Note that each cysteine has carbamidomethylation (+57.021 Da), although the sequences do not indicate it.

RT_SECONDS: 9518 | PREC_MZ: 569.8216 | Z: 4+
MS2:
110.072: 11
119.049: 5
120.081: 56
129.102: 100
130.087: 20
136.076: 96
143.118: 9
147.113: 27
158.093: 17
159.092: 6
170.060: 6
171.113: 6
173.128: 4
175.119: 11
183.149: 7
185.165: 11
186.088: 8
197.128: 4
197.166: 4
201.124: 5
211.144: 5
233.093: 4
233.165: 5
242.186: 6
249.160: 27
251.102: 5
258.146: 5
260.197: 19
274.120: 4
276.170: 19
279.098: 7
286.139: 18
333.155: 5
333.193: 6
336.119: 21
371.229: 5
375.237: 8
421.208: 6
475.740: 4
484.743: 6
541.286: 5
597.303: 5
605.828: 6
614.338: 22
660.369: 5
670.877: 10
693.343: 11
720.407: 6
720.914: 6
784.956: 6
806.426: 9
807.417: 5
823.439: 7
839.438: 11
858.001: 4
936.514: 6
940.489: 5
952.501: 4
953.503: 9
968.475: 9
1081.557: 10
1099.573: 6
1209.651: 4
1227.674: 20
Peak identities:
120.081	imm F
129.102	y1-H2O+
130.087	y1-NH3+
136.076	imm Y
143.118	internal GL-CO
147.113	y1+
171.113	internal GL
183.149	internal IP-CO
211.144	internal IP
242.186	y2-H2O+
249.160	a2+
251.102	internal YD-CO
258.146	internal KE
260.197	y2+
276.170	internal FK
279.098	internal YD
286.139	internal DGL
336.119	internal YDG
371.229	y3-H2O+
375.237	internal FKV
597.303	internal PLDRD
605.828	y10-NH3++
614.338	y10++
670.877	y11++
720.407	y12++
720.914	y12++ iso1
823.439	b14++
858.001	y14++
936.514	b8+
1209.651	y10-H2O+
1227.674	y10+
Rank 1: LYDGLFKVIPLDRDNKELK
Probability: 0.90
Alternative assignments: n/a
Modifications: none | Molecular formula: C105H170N26O30 | Monoisotopic mass: 2275.2576 Da | Share of listed intensity explained: 71% | Cleavages seen: 7 of 18 | From protein: DNA damage-binding protein 1 (DDB1, Q16531) | Species: Homo sapiens | Precursor neutral mass: 2275.257 Da

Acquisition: This sample is of Homo sapiens origin. Sample conditions: material: peripheral blood mononuclear cells; treatment: inflammatory stimulation; extract: cytoplasmic protein fraction; method: Q Exactive, shotgun LC-MS/MS. enzyme=trypsin. Frag. method: HCD.